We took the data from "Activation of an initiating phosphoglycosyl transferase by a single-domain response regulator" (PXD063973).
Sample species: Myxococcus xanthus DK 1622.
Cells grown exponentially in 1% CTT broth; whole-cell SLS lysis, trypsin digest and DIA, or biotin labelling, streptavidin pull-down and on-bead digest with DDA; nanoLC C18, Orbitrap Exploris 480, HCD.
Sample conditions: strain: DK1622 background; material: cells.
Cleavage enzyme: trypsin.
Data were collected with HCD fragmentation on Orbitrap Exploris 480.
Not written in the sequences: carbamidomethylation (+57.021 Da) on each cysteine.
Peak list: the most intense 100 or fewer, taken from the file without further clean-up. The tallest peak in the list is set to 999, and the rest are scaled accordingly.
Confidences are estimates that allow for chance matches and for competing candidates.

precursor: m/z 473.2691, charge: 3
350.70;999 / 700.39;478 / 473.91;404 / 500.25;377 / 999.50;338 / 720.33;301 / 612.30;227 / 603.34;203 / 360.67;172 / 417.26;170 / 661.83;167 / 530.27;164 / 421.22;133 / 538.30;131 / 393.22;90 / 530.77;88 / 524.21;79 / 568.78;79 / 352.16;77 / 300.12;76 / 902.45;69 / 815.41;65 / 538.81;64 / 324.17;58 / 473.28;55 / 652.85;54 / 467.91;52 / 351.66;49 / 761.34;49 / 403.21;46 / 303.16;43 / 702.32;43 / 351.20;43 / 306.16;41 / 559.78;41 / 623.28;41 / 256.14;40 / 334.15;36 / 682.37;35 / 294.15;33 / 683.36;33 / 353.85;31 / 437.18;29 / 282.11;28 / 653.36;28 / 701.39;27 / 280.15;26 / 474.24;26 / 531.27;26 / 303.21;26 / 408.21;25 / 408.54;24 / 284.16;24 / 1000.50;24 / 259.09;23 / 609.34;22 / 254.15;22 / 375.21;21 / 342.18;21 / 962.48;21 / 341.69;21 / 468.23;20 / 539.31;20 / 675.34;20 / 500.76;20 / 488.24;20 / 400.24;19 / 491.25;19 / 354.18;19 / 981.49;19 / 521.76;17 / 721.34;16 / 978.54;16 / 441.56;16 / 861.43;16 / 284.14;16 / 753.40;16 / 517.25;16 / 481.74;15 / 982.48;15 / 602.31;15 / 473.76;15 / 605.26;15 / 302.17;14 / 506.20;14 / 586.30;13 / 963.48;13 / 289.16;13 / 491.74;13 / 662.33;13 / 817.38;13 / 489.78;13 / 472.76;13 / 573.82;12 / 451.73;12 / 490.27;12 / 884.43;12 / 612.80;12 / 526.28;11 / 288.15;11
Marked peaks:
| m/z | ion |
|---|---|
| 254.15 | b3-H2O |
| 341.69 | y7++ |
| 400.24 | y4 |
| 489.78 | y10++ |
| 538.30 | y11++ |
| 538.81 | y11++ 13C |
| 539.31 | y11++ 13C2 |
| 573.82 | y12++ |
| 609.34 | y13++ |
| 652.85 | y14++ |
| 653.36 | y14++ 13C |
| 682.37 | y7 |
| 753.40 | y8 |
| 978.54 | y10 |
What it could be:
1) LSAAPPKAPANRPGA - strong
Modified residues: none
Molecular formula: C62H104N20O18
Calculated mass: 1416.7837 Da
Bond coverage: 8 of 14
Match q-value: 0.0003
Protein: histidine kinase (MXAN_0612, Q1DEP3)
Taxon: Myxococcus xanthus
Residues the ladder does not order: P6-K7, P9-N11, R12-A15